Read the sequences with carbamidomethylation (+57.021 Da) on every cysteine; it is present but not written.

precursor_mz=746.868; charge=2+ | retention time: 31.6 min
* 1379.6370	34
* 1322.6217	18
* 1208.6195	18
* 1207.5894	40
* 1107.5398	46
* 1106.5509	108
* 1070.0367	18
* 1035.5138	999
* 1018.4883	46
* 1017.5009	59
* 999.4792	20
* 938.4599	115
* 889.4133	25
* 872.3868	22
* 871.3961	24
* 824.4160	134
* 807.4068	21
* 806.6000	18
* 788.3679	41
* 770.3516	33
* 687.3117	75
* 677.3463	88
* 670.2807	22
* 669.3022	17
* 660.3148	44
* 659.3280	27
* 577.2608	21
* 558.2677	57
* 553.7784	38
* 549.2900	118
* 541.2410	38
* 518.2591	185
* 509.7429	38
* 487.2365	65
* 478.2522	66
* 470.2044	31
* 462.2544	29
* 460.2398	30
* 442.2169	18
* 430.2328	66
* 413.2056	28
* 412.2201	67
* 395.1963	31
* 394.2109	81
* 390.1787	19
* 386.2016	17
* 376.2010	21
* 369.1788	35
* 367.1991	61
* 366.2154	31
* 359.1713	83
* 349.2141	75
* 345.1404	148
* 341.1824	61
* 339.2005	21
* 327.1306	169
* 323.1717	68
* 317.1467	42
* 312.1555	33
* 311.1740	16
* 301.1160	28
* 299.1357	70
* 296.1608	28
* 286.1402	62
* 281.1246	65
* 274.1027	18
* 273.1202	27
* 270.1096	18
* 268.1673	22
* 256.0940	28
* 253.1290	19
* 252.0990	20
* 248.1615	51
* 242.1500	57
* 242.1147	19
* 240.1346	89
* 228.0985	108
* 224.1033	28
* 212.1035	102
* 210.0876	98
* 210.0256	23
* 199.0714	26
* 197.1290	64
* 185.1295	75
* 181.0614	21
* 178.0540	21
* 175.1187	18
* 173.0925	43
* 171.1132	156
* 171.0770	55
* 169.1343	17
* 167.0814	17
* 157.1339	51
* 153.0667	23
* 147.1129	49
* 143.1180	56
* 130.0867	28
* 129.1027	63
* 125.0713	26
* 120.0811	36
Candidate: LGS(fo)TAPNFQAETTK (confidence 0.85)
Modified residues: formylation on S3; Formula: C64H101N17O24; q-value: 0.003; From protein: Thioredoxin domain-containing protein (FUG_LOCUS343290, A0A4E9EDH4); Position in protein: 47-60; Species: Gibberella zeae; Neutral mass: 1491.721 Da; Residues the ladder does not order: E11-T12
Interpreted peaks:
147.1129  y1 +K
248.1615  y2 +T
478.2522  y4 +ET
549.2900  y5 +A
677.3463  y6 +Q
824.4160  y7 +F
938.4599  y8 +N
1035.5138  y9 +P
518.2591  y9++
1106.5509  y10 +A
553.7784  y10++
1207.5894  y11 +T
1322.6217  y12 +S(fo)
1379.6370  y13 +G
171.1132  b2 +LG
286.1402  b3 +S(fo)
129.1027  y1-H2O
130.0867  y1-NH3
460.2398  y4-H2O
660.3148  y6-NH3
1017.5009  y9-H2O
1018.4883  y9-NH3
509.7429  y9-NH3++
369.1788  b4-H2O
143.1180  a2
173.0925  internal TA
212.1035  internal PN
256.0940  internal GS(fo)T-H2O
274.1027  internal GS(fo)T
345.1404  internal GS(fo)TA
359.1713  internal PNF
390.1787  internal NFQ
558.2677  internal PNFQA
687.3117  internal PNFQAE
120.0811  imm F

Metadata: Sample organism: Fusarium graminearum. For digestion, trypsin was used. Mass spectrometer: Q Exactive.